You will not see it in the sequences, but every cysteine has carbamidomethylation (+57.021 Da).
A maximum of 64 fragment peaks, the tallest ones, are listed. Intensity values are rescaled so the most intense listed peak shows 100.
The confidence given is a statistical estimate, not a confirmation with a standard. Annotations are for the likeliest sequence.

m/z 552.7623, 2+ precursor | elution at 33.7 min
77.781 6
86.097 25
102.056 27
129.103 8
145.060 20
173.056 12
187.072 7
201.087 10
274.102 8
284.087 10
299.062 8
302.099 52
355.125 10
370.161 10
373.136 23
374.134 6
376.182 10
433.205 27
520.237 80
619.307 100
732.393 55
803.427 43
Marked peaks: {"376.18": "y4", "433.21": "y5 +G", "520.24": "y6 +S", "619.31": "y7 +V", "732.39": "y8 +L", "803.43": "y9 +A", "173.06": "b2 +DG", "302.10": "b3 +E", "373.14": "b4 +A", "129.10": "y1-H2O", "284.09": "b3-H2O", "355.13": "b4-H2O", "145.06": "a2", "274.10": "a3", "187.07": "internal GE", "201.09": "internal EA", "86.10": "Imm-L/I", "102.06": "Imm-E"}
Ranking: {"DGEALVSGGGDK": "confident"}
Calculated mass: 1103.5095 Da
Error: +0.5 ppm
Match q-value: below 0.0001
Order taken from the database: D1-G2, G9-K12

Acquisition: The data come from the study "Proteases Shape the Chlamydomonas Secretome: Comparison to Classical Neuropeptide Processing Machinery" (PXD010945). Sample origin: Chlamydomonas reinhardtii. The sample: material: soluble secretome of mating gametes; extract: SDS-PAGE gel slice, tryptic digest. The protein sample was treated with trypsin for digestion. MS instrument: Orbitrap Fusion.